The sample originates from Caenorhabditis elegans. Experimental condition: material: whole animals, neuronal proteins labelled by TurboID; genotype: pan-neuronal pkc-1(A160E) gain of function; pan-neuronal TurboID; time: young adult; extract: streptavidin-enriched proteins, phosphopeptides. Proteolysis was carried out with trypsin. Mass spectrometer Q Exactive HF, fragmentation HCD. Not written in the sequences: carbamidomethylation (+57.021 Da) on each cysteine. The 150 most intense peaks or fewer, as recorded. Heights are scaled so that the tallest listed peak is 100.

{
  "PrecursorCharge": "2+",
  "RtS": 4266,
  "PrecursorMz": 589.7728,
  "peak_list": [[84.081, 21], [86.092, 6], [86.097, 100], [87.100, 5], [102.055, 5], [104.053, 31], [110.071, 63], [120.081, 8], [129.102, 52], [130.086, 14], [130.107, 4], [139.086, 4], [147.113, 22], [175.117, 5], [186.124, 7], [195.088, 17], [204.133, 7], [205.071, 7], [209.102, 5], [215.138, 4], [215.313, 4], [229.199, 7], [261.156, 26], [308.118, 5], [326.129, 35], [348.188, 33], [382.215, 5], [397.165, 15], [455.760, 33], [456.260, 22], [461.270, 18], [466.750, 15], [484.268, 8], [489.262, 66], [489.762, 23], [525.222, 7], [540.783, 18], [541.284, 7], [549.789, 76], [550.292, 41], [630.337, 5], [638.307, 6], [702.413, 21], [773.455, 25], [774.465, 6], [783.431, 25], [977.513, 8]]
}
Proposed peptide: MGHAGAIIS[Phospho]GGK, probability 99%
Chemical formula: C46H80N15O17PS; Monoisotopic mass: 1177.5315 Da; Precursor error: -0.4 ppm; Matched intensity: 49%; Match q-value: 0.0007; Observed mass: 1177.531 Da; Order taken from the database: M1-H3, G5-A6, I8-S9
Ions assigned: imm. L/I = 86.097 | imm. H = 110.071 | y1-H2O = 129.102 | b3 = 326.129 | imm. M = 104.053 | y3 = 261.156 | y1 = 147.113 | imm. K-NH3 = 84.081 | precursor-H3PO4^2+ = 540.783 | internal-GH = 195.088 | b4 = 397.165 | y1-NH3 = 130.086 | y2 = 204.133 | y2-H2O = 186.124 | b6 = 525.222 | precursor-H3PO4^2+ 13C = 541.284 | b7 = 638.307 | b3-H2O = 308.118 | internal-HA = 209.102 | imm. L/I 13C = 87.100 | y1-H2O 13C = 130.107